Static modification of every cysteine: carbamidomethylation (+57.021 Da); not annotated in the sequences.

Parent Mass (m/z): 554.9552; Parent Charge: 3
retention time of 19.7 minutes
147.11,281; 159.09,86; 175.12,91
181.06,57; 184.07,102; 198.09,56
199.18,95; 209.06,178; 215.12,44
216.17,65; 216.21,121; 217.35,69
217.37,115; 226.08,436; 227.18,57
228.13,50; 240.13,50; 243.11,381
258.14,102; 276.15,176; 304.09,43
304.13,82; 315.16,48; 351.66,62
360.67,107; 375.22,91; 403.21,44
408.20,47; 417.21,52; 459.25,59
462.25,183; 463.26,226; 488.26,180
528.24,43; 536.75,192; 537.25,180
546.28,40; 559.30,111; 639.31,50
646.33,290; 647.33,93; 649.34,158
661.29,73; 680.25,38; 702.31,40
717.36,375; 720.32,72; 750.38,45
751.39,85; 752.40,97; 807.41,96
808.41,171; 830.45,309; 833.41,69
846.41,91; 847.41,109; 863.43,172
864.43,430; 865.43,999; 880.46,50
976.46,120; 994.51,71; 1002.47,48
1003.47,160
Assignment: HALHCTILASAGQQR
Estimated confidence: 99%
PTMs: only the fixed ones; Chemical formula: C69H115N25O21S; Error: +1.1 ppm; Share of listed intensity explained: 24%; Bonds covered: 8 of 14; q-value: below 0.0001; Taxon: Bos taurus; Measured neutral mass: 1661.844 Da; Order not fixed by the main ion series: H1-H4, C5-T6, G12-Q14
Fragment matches: 175.12 is y1, 351.66 is b6-H2O^2+, 360.67 is b6^2+, 408.20 is b7-H2O^2+, 417.21 is b7^2+, 459.25 is b4, 463.26 is y9-H2O^2+, 488.26 is y4, 559.30 is y5, 646.33 is y6, 702.31 is b6-H2O, 717.36 is y7, 720.32 is b6, 830.45 is y8, 833.41 is b7

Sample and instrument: Taxon: Bos taurus. Experimental condition: material: anterior pituitary; time: 21 weeks of age. Peptides were generated by digestion with trypsin. MS2 spectra: HCD, acquired on Q Exactive HF.